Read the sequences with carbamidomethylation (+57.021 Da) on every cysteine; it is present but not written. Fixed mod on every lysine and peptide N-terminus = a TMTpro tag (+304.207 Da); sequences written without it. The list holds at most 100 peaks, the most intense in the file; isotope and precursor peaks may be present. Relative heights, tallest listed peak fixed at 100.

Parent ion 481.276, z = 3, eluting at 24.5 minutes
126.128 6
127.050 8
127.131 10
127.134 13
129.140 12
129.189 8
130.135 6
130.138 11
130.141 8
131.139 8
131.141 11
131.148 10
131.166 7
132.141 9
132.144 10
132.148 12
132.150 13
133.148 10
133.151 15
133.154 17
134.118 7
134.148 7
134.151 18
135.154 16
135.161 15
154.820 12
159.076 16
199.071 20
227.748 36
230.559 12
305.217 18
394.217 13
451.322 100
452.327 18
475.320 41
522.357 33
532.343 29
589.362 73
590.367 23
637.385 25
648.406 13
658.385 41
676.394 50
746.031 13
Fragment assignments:
y1+ +K: 451.322
y2+ +A: 522.357
y3+ +D: 637.385
b2+ +LG: 475.320
b3+ +G: 532.343
b4+ +G: 589.362
b5+ +S: 676.394
b5-H2O+: 658.385
tag ion: 305.217
reporter ion: 126.128
reporter ion: 127.131
reporter ion: 127.134
reporter ion: 129.140
reporter ion: 130.135
reporter ion: 130.138
reporter ion: 130.141
reporter ion: 131.139
reporter ion: 131.141
reporter ion: 131.148
reporter ion: 132.141
reporter ion: 132.144
reporter ion: 132.148
reporter ion: 132.150
reporter ion: 133.148
reporter ion: 133.151
reporter ion: 133.154
reporter ion: 134.148
reporter ion: 134.151
reporter ion: 135.154
reporter ion: 135.161
y1+ 13C: 452.327
b4+ 13C: 590.367
Top candidate: LGGGSEDAK, 99%
PTMs: only the fixed ones; Elemental formula: C49[13C]14H106N12[15N]4O21; Share of listed intensity explained: 81%; Bonds covered: 7 of 8; From protein: RAC-alpha serine/threonine-protein kinase (AKT1, P31749); Taxon: Homo sapiens; Measured neutral mass: 1440.806 Da

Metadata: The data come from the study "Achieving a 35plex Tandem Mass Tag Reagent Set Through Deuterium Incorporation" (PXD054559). The analysed material came from Homo sapiens. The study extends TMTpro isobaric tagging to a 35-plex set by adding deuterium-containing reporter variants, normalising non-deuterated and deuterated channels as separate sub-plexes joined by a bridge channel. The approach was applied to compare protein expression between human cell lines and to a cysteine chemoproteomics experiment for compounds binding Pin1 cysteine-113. Recorded for this sample: material: cells. Proteolytic enzyme: trypsin. Fragmentation was done with HCD.